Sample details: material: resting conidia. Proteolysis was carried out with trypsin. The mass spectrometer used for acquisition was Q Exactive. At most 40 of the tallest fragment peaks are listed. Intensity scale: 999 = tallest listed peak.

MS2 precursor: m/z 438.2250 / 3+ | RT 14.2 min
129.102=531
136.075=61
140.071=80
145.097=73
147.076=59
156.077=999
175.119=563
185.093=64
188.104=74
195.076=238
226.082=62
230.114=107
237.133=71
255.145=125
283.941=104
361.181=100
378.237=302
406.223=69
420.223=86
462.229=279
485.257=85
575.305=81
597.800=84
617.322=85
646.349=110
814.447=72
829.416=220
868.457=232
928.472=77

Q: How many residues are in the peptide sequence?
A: It contains 12 residues.

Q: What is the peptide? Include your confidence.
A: TQNTGTGRIEVH
Probability correct: 99%

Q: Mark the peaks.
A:
ion	m/z
y1	156.08
b2	230.11
y2-H2O	237.13
y2	255.15
y7^2	406.22
y9^2	485.26
y11-NH3^2	597.80
y8	868.46

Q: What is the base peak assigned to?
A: Assignment for m/z 156.077: y1, i.e. the last residue (H), charge 1+.

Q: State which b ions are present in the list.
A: b2.

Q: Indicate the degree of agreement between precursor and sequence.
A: Theoretical m/z = 438.2250, thus error = 0.0 ppm.

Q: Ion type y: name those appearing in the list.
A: y1, y2, y7, y8 and y9.